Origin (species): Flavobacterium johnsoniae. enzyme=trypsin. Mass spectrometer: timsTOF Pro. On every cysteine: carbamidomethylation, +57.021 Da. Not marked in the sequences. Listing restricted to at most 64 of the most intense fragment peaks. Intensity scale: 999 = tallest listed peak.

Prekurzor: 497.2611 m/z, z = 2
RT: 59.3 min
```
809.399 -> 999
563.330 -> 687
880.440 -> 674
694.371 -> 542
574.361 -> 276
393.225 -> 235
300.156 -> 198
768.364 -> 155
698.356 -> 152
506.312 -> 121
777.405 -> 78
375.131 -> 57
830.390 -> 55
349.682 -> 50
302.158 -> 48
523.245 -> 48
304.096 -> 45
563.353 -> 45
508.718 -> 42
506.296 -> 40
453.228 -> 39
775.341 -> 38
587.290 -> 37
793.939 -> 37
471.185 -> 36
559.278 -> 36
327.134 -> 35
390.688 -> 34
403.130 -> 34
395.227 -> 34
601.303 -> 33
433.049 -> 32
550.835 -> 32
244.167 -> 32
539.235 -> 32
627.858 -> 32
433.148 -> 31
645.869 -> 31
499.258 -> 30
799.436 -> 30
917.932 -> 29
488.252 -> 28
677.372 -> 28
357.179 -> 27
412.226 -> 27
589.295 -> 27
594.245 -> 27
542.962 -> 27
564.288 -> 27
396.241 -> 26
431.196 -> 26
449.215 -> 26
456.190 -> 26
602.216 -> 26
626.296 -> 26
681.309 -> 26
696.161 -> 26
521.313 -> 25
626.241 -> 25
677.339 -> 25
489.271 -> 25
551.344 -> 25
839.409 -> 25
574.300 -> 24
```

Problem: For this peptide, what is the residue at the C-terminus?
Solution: Arginine, R.

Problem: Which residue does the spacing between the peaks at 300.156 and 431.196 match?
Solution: The gap is 131.040, which matches methionine (M), residue mass 131.040.

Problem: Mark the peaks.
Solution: 809.399 y7, 563.330 y5, 880.440 y8, 694.371 y6, 393.225 y3, 300.156 b3, 506.312 y4, 375.131 ADMG internal, 304.096 DMG internal, 601.303 b6, 431.196 b4, 677.339 y6-NH3

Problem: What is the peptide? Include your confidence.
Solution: LADMGIAFR
Chance of being right: 99%

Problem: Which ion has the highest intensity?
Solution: The ion at m/z 809.399 is y7, corresponding to the last 7 residues (DMGIAFR), charge 1+.